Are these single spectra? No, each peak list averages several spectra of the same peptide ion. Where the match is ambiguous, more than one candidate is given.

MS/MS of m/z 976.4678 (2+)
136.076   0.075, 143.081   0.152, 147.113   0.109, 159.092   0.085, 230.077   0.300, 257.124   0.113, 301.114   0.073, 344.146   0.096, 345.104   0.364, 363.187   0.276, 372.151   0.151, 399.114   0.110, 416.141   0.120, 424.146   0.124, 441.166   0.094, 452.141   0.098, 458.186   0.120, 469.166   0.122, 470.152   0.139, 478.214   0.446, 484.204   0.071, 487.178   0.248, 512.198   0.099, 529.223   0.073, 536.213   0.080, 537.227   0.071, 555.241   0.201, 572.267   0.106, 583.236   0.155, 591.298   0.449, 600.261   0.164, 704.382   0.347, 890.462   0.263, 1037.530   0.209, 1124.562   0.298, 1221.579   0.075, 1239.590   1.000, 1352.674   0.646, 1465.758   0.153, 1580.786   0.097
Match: AANDDLLN(+0.98)SFWLLDSEK
Certainty: 99%
PTMs: deamidation on N8; Cleavages seen: 14 of 16; Protein's organism: Escherichia coli; Order taken from the database: S15-E16
Fragment matches: 147.113 y_1, 363.187 y_3, 478.214 y_4, 591.298 y_5, 704.382 y_6, 890.462 y_7, 1037.530 y_8, 1124.562 y_9, 1239.590 y_10, 1352.674 y_11, 1465.758 y_12, 1580.786 y_13, 143.081 b_2, 257.124 b_3, 372.151 b_4, 487.178 b_5, 600.261 b_6, 1221.579 y_10-H2O, 469.166 b_5-H2O, 470.152 b_5-NH3, 583.236 b_6-NH3, 572.267 a_6, 230.077 ND internal, 301.114 AND internal, 344.146 DDL internal, 345.104 NDD internal, 416.141 ANDD internal, 458.186 NDDL internal, 536.213 N(+0.98)SFW internal, 159.092 imm(W)

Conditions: Organism: Escherichia coli. Fragmentation by HCD.